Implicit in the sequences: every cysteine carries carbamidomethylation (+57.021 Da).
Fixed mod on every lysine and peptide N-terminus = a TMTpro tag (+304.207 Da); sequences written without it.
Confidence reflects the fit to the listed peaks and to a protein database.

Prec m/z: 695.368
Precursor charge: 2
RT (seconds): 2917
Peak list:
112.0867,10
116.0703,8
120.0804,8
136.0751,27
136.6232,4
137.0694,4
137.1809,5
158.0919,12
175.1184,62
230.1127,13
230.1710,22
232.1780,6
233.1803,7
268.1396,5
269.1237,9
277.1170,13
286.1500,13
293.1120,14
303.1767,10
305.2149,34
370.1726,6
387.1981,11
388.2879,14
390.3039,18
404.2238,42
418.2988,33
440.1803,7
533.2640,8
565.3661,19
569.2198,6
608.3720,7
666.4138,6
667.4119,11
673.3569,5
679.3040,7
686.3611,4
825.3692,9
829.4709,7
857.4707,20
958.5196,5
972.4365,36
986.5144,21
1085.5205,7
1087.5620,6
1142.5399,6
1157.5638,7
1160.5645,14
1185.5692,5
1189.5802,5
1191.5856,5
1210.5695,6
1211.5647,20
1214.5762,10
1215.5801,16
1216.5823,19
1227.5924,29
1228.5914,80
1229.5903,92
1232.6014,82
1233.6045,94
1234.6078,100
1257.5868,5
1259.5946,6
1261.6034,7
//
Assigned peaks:
ion	m/z
y1 +R	175.1184
y2 +Q	303.1767
y3 +T	404.2238
y4 +E	533.2640
y6 +EY	825.3692
y7 +F	972.4365
b1 +I	418.2988
b2 +F	565.3661
b4 +EY	857.4707
b5 +E	986.5144
b6 +T	1087.5620
y1-17	158.0919
y2-17	286.1500
y3-17	387.1981
y5-17	679.3040
a1	390.3039
a3	666.4138
a4	829.4709
a5	958.5196
precursor-18^2+	686.3611
internal FEY	440.1803
internal FEYE	569.2198
imm. R-17	112.0867
imm. F	120.0804
imm. Y	136.0751
whole tag	305.2149
Peptide candidates: {"IFEYETQR": "99%"}
Modified residues: only the fixed ones; Calculated monoisotopic mass: 1388.7261 Da; Intensity explained: 36%; Bonds covered: 6 of 7; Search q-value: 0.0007; From protein: Emerin (EMD, P50402); Location: 38-45; Organism: Homo sapiens

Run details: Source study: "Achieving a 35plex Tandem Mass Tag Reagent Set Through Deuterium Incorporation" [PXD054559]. Taxon: Homo sapiens. The study extends TMTpro isobaric tagging to a 35-plex set by adding deuterium-containing reporter variants, normalising non-deuterated and deuterated channels as separate sub-plexes joined by a bridge channel. The approach was applied to compare protein expression between human cell lines and to a cysteine chemoproteomics experiment for compounds binding Pin1 cysteine-113. Sample conditions: material: cells. Proteins were subjected to digestion with trypsin. Fragmentation mode: HCD.